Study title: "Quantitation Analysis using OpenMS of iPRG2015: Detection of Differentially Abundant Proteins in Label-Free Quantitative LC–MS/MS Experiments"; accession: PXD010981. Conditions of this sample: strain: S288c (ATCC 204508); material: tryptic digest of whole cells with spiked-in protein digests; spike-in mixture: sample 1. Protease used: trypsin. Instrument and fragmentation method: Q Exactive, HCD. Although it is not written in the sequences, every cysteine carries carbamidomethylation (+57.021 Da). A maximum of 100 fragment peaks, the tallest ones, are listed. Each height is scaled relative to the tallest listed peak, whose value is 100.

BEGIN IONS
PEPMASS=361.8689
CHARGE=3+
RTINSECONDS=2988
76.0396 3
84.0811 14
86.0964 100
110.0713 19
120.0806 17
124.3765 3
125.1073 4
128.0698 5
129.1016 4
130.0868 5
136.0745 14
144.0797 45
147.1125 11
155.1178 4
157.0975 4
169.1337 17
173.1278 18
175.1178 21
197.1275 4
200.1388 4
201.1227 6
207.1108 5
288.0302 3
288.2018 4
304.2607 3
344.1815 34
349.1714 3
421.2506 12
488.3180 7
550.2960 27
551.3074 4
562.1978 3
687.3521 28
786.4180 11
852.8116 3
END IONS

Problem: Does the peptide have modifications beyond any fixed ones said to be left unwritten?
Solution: No.

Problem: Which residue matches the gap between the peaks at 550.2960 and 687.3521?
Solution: A difference of 137.0561 is observed; it matches histidine (H), residue mass 137.0589.

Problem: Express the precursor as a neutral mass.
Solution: The m/z less the proton mass (1.00728), all multiplied by 3, is 1082.585 Da.

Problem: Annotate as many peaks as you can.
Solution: 175.1178 -> y1 | 421.2506 -> y3 | 550.2960 -> y4 | 687.3521 -> y5 | 344.1815 -> y5 2+ | 786.4180 -> y6 | 201.1227 -> b2 | 173.1278 -> a2 | 169.1337 -> int PV-CO | 197.1275 -> int PV | 86.0964 -> immonium L/I | 110.0713 -> immonium H | 120.0806 -> immonium F

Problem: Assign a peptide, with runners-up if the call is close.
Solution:
#1 LSPVHEFVR - 99%

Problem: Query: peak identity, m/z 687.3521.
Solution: Ion: y5. m/z: 687.3521. Corresponds to the last 5 residues (HEFVR), charge 1+.

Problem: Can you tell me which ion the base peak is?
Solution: The signal at m/z 86.0964 is annotated immonium L/I: the immonium ion of leucine or isoleucine.